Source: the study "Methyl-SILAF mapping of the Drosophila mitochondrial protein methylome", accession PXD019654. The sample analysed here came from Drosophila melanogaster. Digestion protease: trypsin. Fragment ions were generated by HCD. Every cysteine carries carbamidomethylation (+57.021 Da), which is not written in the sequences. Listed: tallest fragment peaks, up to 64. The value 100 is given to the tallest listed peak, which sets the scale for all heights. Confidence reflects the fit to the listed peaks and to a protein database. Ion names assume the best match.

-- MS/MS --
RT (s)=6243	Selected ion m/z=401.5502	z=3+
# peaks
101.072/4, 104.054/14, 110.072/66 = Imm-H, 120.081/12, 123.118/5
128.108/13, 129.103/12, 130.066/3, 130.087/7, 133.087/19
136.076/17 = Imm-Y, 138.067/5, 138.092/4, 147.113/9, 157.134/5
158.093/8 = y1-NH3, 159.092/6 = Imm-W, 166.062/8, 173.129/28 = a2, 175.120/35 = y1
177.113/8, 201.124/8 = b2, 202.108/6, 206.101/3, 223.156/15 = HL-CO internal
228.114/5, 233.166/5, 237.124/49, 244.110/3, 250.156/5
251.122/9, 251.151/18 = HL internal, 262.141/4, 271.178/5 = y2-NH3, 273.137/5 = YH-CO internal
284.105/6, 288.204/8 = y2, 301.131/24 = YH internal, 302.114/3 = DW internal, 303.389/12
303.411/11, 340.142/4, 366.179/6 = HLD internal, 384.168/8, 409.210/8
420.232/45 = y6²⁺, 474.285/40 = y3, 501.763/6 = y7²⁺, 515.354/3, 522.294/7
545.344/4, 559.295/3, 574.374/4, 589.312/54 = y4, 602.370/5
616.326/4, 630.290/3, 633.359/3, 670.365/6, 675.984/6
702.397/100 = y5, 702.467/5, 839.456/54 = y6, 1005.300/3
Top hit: VTYHLDWIR
Probability correct: 99%
Monoisotopic mass: 1201.6244 Da
Mass error: +3.6 ppm
Explained intensity: 63%
Measured neutral mass: 1201.629 Da